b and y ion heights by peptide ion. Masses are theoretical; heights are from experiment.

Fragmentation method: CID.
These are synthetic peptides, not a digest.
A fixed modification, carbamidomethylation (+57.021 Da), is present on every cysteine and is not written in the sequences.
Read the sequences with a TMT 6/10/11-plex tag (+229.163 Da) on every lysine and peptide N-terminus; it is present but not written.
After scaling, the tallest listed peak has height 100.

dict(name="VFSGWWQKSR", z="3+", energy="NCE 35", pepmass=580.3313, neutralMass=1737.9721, peaks=[(175.12,4,"y1"),(262.15,3,"y2"),(329.24,14,"b1"),(374.24,2,"y4++"),(467.28,10,"y5++"),(476.31,11,"b2"),(563.34,14,"b3"),(588.83,8,"y7++"),(619.41,8,"y3"),(620.36,34,"b4"),(632.34,23,"y8++"),(705.88,100,"y9++"),(739.42,38,"b8++"),(747.47,11,"y4"),(782.94,58,"b9++"),(806.44,57,"b5"),(933.55,5,"y5"),(992.52,11,"b6"),(1120.58,2,"b7"),(1410.75,2,"y9")])

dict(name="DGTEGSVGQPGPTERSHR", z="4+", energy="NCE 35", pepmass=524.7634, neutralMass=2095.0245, peaks=[(185.78,2,"y4+++"),(345.20,3,"b1"),(346.18,19,"y9+++"),(407.87,8,"y11+++"),(440.90,11,"y12+++"),(441.73,6,"y7++"),(470.24,10,"y8++"),(488.91,15,"y14+++"),(503.27,11,"b3"),(518.77,44,"y9++"),(582.80,16,"y10++"),(611.31,100,"y11++"),(632.31,8,"b4"),(660.84,15,"y12++"),(689.33,3,"b5"),(704.36,5,"y13++"),(732.87,3,"y14++"),(776.36,15,"b6"),(875.43,6,"b7"),(876.42,3,"y17++")])

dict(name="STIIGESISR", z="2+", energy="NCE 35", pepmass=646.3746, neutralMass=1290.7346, peaks=[(262.15,3,"y2"),(317.20,16,"b1"),(375.24,3,"y3"),(418.25,28,"b2"),(462.27,100,"y4"),(488.28,1,"y9++"),(531.33,86,"b3"),(591.31,6,"y5"),(701.44,21,"b5"),(761.42,47,"y7"),(830.48,90,"b6"),(874.50,25,"y8"),(917.51,40,"b7"),(975.55,37,"y9"),(1030.60,17,"b8"),(1117.63,27,"b9")])

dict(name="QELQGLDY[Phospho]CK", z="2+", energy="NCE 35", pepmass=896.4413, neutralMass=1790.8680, peaks=[(358.23,21,"b1"),(376.28,47,"y1"),(487.27,50,"b2"),(504.23,8,"y5++"),(532.74,2,"y6++"),(536.31,11,"y2"),(600.36,42,"b3"),(653.31,6,"y8++"),(717.83,3,"y9++"),(728.41,73,"b4"),(779.34,100,"y3"),(785.44,28,"b5"),(898.52,5,"b6"),(1007.45,8,"y5"),(1013.55,95,"b7"),(1064.47,70,"y6"),(1192.53,1,"y7"),(1256.58,11,"b8"),(1305.61,36,"y8"),(1416.61,43,"b9"),(1434.65,11,"y9")])

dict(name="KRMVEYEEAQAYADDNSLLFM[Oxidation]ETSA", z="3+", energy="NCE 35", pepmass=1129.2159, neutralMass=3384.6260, peaks=[(487.32,2,"b4++"),(551.84,6,"b5++"),(554.21,3,"y5"),(587.43,2,"b1"),(633.38,3,"b6++"),(697.90,10,"b7++"),(701.28,5,"y6"),(743.53,2,"b2"),(762.42,17,"b8++"),(797.94,11,"b9++"),(814.37,13,"y7"),(861.97,53,"b10++"),(874.57,2,"b3"),(897.48,58,"b11++"),(927.45,2,"y8"),(973.64,2,"b4"),(979.02,38,"b12++"),(1014.48,32,"y9"),(1072.05,71,"b14++"),(1102.68,11,"b5"),(1186.58,12,"b16++"),(1230.10,19,"b17++"),(1243.55,2,"y11"),(1265.74,2,"b6"),(1286.64,52,"b18++"),(1343.18,100,"b19++"),(1358.58,2,"y12"),(1394.79,3,"b7"),(1416.72,49,"b20++"),(1429.62,4,"y13"),(1490.24,15,"b21++"),(1523.83,5,"b8"),(1554.76,11,"b22++"),(1592.68,3,"y14"),(1594.87,2,"b9"),(1663.72,3,"y15"),(1722.92,1,"b10")])

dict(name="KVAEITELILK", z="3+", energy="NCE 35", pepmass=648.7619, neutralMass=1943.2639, peaks=[(343.75,2,"b2++"),(376.28,25,"y1"),(379.27,3,"b3++"),(443.79,19,"b4++"),(489.36,48,"y2"),(500.33,19,"b5++"),(550.86,17,"b6++"),(587.43,1,"b1"),(594.38,2,"y8++"),(602.44,32,"y3"),(615.38,86,"b7++"),(671.92,100,"b8++"),(715.53,17,"y4"),(728.46,57,"b9++"),(785.01,15,"b10++"),(844.57,6,"y5"),(886.58,3,"b4"),(945.62,7,"y6"),(999.66,2,"b5"),(1058.70,2,"y7"),(1100.71,1,"b6"),(1229.75,1,"b7"),(1342.83,1,"b8")])